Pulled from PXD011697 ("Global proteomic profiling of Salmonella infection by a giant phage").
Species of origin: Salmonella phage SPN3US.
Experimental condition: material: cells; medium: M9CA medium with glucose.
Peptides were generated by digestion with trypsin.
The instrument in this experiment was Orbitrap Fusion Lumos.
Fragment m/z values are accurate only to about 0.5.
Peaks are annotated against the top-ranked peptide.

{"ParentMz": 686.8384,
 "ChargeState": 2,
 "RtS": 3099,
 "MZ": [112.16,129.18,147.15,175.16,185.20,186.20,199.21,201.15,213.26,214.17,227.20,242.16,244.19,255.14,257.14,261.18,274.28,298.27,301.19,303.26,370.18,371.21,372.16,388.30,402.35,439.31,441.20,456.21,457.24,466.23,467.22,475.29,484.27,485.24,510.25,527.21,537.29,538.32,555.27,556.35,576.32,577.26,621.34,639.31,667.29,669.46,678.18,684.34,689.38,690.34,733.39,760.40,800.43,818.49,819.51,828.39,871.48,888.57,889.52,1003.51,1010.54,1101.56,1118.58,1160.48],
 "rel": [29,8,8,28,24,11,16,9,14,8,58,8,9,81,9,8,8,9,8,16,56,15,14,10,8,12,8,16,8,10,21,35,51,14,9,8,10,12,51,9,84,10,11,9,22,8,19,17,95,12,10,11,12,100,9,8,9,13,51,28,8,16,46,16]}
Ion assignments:
112.16: a1
175.16: y1
227.20: a2
255.14: b2
257.14: y2-17
274.28: y2
370.18: b3
388.30: y3
456.21: a4
466.23: b4-18
467.22: b4-17
475.29: y4
484.27: b4
485.24: b4 M+1
527.21: a5
537.29: b5-18
538.32: b5-17
555.27: b5
556.35: b5 M+1
576.32: y5
577.26: y5 M+1
667.29: b6-17
684.34: b6
689.38: y6
690.34: y6 M+1
800.43: y7-18
818.49: y7
819.51: y7 M+1
871.48: y8-18
889.52: y8
1003.51: y9
1101.56: y10-17
1118.58: y10
First choice: (+26.02)-IDDNAELTSNVR
P(correct): 85%
Mods: an acetaldehyde adduct on the N-terminus
Calculated monoisotopic mass: 1371.6630 Da
Share of listed intensity explained: 75%
Bonds covered: 10 of 11
Protein match: Uncharacterized protein (SPN3US_0054, G5DEE7)
Neutral mass: 1371.662 Da